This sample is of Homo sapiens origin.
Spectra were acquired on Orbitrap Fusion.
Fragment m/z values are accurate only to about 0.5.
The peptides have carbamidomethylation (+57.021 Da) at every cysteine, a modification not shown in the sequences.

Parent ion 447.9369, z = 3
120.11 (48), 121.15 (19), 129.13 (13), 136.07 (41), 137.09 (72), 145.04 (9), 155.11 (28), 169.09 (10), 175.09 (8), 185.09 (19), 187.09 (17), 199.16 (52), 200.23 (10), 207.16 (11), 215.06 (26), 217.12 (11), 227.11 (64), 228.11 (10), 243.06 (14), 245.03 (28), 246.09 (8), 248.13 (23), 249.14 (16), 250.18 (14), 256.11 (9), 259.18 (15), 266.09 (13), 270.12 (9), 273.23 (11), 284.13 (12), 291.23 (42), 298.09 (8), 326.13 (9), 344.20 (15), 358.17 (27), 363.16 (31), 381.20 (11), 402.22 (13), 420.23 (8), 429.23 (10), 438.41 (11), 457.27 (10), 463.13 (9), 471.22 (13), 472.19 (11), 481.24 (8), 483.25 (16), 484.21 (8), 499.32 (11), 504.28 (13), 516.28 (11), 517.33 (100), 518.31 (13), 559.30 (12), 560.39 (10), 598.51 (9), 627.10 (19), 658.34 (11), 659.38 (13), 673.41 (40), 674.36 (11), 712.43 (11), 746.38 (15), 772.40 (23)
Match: ILEDVVGVPEK[Label:13C(6)15N(2)]K[Label:13C(6)15N(2)] (firm, 99%)
Modifications: a heavy SILAC label on K11 and a heavy SILAC label on K12; Formula: C48[13C]12H104N10[15N]4O19; Precursor error: +0.2 ppm; Share of listed intensity explained: 41%; Protein match: Targeting protein for Xklp2 (TPX2, Q9ULW0); Protein positions: 466-477; Species: Homo sapiens; Observed mass: 1340.789 Da
Peaks accounted for: [(137.09, "y1-H2O"), (155.11, "y1"), (199.16, "a2"), (227.11, "b2"), (273.23, "y2-H2O"), (291.23, "y2"), (402.22, "y3-H2O"), (420.23, "y3"), (471.22, "b4"), (499.32, "y4-H2O"), (517.33, "y4"), (518.31, "y4 13C"), (673.41, "y6"), (674.36, "y6 13C"), (772.40, "y7")]